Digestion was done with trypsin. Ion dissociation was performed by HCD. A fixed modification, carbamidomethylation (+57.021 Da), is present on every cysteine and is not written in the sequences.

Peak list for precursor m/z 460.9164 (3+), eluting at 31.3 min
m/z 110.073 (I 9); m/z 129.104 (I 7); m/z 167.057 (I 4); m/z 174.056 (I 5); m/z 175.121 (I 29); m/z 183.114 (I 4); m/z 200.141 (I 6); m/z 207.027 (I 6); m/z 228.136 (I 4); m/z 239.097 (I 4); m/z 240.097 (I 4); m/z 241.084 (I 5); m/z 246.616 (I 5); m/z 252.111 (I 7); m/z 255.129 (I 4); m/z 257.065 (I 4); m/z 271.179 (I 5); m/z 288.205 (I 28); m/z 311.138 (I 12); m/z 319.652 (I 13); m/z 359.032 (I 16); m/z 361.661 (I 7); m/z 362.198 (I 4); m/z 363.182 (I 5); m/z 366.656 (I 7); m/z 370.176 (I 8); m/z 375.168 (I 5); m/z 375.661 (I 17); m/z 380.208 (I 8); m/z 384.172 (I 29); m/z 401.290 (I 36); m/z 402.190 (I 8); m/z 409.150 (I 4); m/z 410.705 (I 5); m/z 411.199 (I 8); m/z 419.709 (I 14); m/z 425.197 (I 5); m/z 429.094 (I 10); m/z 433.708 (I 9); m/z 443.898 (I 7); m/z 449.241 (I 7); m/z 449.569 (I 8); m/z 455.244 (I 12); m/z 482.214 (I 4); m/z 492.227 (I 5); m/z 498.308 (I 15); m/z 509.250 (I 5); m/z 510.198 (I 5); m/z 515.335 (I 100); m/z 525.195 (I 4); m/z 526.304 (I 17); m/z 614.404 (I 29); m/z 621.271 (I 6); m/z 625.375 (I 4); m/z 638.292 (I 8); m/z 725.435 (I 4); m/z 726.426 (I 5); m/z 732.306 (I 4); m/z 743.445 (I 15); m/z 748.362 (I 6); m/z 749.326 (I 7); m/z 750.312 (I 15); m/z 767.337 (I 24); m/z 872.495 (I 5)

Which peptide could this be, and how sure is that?
KNHEEEVNLLR
P(correct): 99%
Next best: none in contention

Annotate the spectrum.
175.121 → y1
288.205 → y2
401.290 → y3
515.335 → y4
614.404 → y5
743.445 → y6
872.495 → y7
380.208 → b3
509.250 → b4
255.129 → b4^2
638.292 → b5
319.652 → b5^2
767.337 → b6
384.172 → b6^2
433.708 → b7^2
271.179 → y2-NH3
498.308 → y4-NH3
725.435 → y6-H2O
726.426 → y6-NH3
362.198 → b3-H2O
363.182 → b3-NH3
492.227 → b4-NH3
246.616 → b4-NH3^2
621.271 → b5-NH3
311.138 → b5-NH3^2
749.326 → b6-H2O
750.312 → b6-NH3
375.168 → b6-H2O^2
375.661 → b6-NH3^2
425.197 → b7-NH3^2
482.214 → b8-NH3^2
455.244 → precursor-NH3^3
200.141 → int. NL-CO
228.136 → int. NL
252.111 → int. NH
510.198 → int. NHEE
525.195 → int. HEEE
110.073 → imm H

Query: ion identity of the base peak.
m/z 515.335 is y4: the last 4 residues (NLLR), charge 1+.

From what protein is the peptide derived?
Keratin, type I cytoskeletal 40 (KRT40, Q6A162), residues 225 to 235.

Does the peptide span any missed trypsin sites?
Missed sites: 1, after K1.

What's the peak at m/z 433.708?
The annotation at m/z 433.708 is b7^2, which stands for the first 7 residues (KNHEEEV), charge 2+.